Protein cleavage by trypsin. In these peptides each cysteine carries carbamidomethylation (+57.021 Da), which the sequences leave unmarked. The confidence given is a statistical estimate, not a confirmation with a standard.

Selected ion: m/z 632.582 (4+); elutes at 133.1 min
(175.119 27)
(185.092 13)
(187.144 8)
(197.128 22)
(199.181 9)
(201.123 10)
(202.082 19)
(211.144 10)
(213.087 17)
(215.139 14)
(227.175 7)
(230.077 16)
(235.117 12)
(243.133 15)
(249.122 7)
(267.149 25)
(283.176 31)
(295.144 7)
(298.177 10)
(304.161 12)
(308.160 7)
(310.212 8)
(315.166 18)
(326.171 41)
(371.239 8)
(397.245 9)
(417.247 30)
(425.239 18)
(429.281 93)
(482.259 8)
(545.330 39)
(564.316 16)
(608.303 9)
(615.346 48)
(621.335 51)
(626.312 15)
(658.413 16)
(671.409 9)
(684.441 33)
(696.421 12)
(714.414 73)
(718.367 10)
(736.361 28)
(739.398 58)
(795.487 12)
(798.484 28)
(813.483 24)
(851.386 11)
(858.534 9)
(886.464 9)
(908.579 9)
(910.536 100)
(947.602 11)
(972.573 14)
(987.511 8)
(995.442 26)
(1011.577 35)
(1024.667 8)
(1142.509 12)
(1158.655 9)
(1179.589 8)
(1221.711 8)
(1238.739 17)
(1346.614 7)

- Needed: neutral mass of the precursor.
  2526.299 Da, the result of (m/z minus 1.00728) times 4.

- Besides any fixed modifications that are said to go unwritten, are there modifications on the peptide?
  No modifications to list.

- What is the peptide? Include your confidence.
  KLLQLHTIPHGFFGSDDGFIER (confidence 0.99)

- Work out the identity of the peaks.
  y1	175.119
y2	304.161
y3	417.247
y4	564.316
y5	621.335
y6	736.361
y7	851.386
b8	947.602
y9	995.442
y10	1142.509
b11-17	1221.711
b11	1238.739

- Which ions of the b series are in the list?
  b8 and b11.

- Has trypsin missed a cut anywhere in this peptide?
  Missed cleavages: 1; C-terminal to K1.

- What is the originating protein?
  Transforming growth factor-beta-induced protein ig-h3 (A0A3Q0KT37), residues 575 to 596.

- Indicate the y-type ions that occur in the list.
  y1, y2, y3, y4, y5, y6, y7, y9 and y10.